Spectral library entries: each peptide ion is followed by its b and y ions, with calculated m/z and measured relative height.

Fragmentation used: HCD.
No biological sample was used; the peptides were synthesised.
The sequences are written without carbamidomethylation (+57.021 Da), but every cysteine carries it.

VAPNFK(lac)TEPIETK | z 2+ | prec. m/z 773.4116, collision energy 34
```
m/z:147.113 i:58 id:y1
m/z:171.113 i:18 id:b2
m/z:248.160 i:62 id:y2
m/z:377.203 i:25 id:y3
m/z:587.340 i:100 id:y5
m/z:688.359 i:84 id:y11^2+
m/z:716.383 i:24 id:y6
m/z:817.430 i:82 id:y7
m/z:1017.546 i:46 id:y8
m/z:1164.615 i:55 id:y9
m/z:1278.658 i:31 id:y10
m/z:1375.710 i:16 id:y11
```

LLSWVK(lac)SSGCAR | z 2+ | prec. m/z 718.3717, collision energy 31
```
m/z:175.119 i:48 id:y1
m/z:227.175 i:100 id:b2
m/z:314.207 i:46 id:b3
m/z:406.187 i:4 id:y3
m/z:463.208 i:18 id:y4
m/z:487.271 i:11 id:b8^2+
m/z:500.287 i:24 id:b4
m/z:561.772 i:1 id:y9^2+
m/z:661.830 i:1 id:y11^2+
m/z:799.471 i:4 id:b6
m/z:886.503 i:2 id:b7
m/z:936.457 i:9 id:y8
m/z:973.535 i:2 id:b8
m/z:1209.568 i:1 id:y10
```

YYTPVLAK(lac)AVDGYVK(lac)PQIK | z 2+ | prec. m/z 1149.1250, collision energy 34
```
m/z:147.113 i:8 id:y1
m/z:260.197 i:14 id:y2
m/z:327.134 i:14 id:b2
m/z:485.308 i:100 id:y4
m/z:685.424 i:31 id:y5
m/z:808.424 i:7 id:b7
m/z:1004.578 i:17 id:y8
m/z:1119.604 i:21 id:y9
m/z:1218.673 i:9 id:y10
m/z:1289.710 i:11 id:y11
m/z:1489.826 i:11 id:y12
m/z:1560.863 i:11 id:y13
```

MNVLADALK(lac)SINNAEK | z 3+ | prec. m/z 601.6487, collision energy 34
```
m/z:147.113 i:6 id:y1
m/z:246.091 i:41 id:b2
m/z:276.155 i:5 id:y2
m/z:345.159 i:25 id:b3
m/z:347.193 i:9 id:y3
m/z:388.201 i:1 id:y7^2+
m/z:458.243 i:5 id:b4
m/z:461.235 i:11 id:y4
m/z:488.259 i:9 id:y8^2+
m/z:529.280 i:5 id:b5
m/z:544.801 i:2 id:y9^2+
m/z:575.278 i:38 id:y5
m/z:644.307 i:10 id:b6
m/z:673.352 i:1 id:y12^2+
m/z:688.362 i:24 id:y6
m/z:715.344 i:14 id:b7
m/z:775.394 i:100 id:y7
m/z:828.428 i:7 id:b8
m/z:975.511 i:44 id:y8
m/z:1088.595 i:6 id:y9
m/z:1159.632 i:2 id:y10
m/z:1274.659 i:3 id:y11
m/z:1345.696 i:3 id:y12
m/z:1458.780 i:1 id:y13
```

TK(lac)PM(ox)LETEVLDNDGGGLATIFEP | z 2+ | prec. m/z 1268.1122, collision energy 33
```
m/z:116.071 i:57 id:y1
m/z:302.171 i:91 id:b2
m/z:788.386 i:52 id:b6
m/z:816.377 i:100 id:b14^2+
m/z:1018.476 i:40 id:b8
m/z:1117.545 i:39 id:b9
```

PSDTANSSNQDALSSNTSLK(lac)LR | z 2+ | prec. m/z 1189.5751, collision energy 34
```
m/z:175.119 i:62 id:y1
m/z:185.092 i:10 id:b2
m/z:288.203 i:23 id:y2
m/z:300.119 i:42 id:b3
m/z:401.167 i:26 id:b4
m/z:472.204 i:15 id:b5
m/z:488.319 i:27 id:y3
m/z:586.247 i:14 id:b6
m/z:688.435 i:11 id:y5
m/z:789.483 i:10 id:y6
m/z:990.558 i:40 id:y8
m/z:1077.590 i:100 id:y9
m/z:1190.674 i:38 id:y10
m/z:1261.711 i:54 id:y11
m/z:1376.738 i:43 id:y12
m/z:1504.797 i:15 id:y13
m/z:1705.871 i:19 id:y15
m/z:1792.904 i:16 id:y16
```

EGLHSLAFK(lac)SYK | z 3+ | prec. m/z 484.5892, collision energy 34
```
m/z:147.113 i:6 id:y1
m/z:187.071 i:1 id:b2
m/z:199.108 i:2 id:y3^2+
m/z:219.111 i:1 id:b4^2+
m/z:300.155 i:1 id:b3
m/z:310.176 i:2 id:y2
m/z:428.222 i:3 id:b8^2+
m/z:524.246 i:2 id:b5
m/z:597.324 i:4 id:y4
m/z:637.330 i:2 id:b6
m/z:708.367 i:100 id:b7
m/z:855.436 i:35 id:b8
```

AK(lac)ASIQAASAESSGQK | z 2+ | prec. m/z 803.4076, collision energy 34
```
m/z:147.113 i:91 id:y1
m/z:272.160 i:100 id:b2
m/z:332.193 i:3 id:y3
m/z:343.198 i:19 id:b3
m/z:419.225 i:7 id:y4
m/z:430.230 i:8 id:b4
m/z:506.257 i:9 id:y5
m/z:594.299 i:6 id:b12^2+
m/z:635.299 i:6 id:y6
m/z:706.337 i:6 id:y7
m/z:793.369 i:9 id:y8
m/z:864.406 i:11 id:y9
m/z:935.443 i:14 id:y10
m/z:1063.501 i:9 id:y11
m/z:1176.585 i:3 id:y12
m/z:1263.618 i:4 id:y13
m/z:1334.655 i:5 id:y14
```

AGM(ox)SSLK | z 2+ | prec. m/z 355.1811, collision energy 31
```
m/z:129.066 i:43 id:b2
m/z:147.113 i:29 id:y1
m/z:260.197 i:9 id:y2
m/z:276.101 i:8 id:b3
m/z:291.152 i:17 id:y5^2+
m/z:319.663 i:11 id:y6^2+
m/z:347.229 i:6 id:y3
m/z:363.133 i:2 id:b4
m/z:434.261 i:65 id:y4
m/z:450.165 i:1 id:b5
m/z:563.249 i:1 id:b6
m/z:581.296 i:39 id:y5
m/z:638.318 i:100 id:y6
```

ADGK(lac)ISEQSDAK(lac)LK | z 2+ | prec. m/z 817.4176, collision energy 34
```
m/z:147.113 i:7 id:y1
m/z:187.071 i:14 id:b2
m/z:244.093 i:2 id:b3
m/z:260.197 i:9 id:y2
m/z:387.187 i:5 id:b7^2+
m/z:431.237 i:1 id:y7^2+
m/z:444.209 i:37 id:b4
m/z:460.313 i:18 id:y3
m/z:531.350 i:17 id:y4
m/z:539.275 i:2 id:y9^2+
m/z:552.246 i:2 id:b10^2+
m/z:557.293 i:5 id:b5
m/z:644.325 i:1 id:b6
m/z:646.377 i:7 id:y5
m/z:733.409 i:17 id:y6
m/z:773.368 i:1 id:b7
m/z:861.468 i:14 id:y7
m/z:990.510 i:16 id:y8
m/z:1077.542 i:100 id:y9
m/z:1190.626 i:49 id:y10
m/z:1447.764 i:1 id:y12
```

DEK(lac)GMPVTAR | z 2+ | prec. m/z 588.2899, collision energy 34
```
m/z:175.119 i:31 id:y1
m/z:245.077 i:11 id:b2
m/z:246.156 i:4 id:y2
m/z:347.204 i:8 id:y3
m/z:445.193 i:14 id:b3
m/z:446.272 i:3 id:y4
m/z:466.255 i:5 id:y8^2+
m/z:502.214 i:10 id:b4
m/z:543.325 i:87 id:y5
m/z:674.365 i:15 id:y6
m/z:731.387 i:100 id:y7
m/z:931.503 i:21 id:y8
```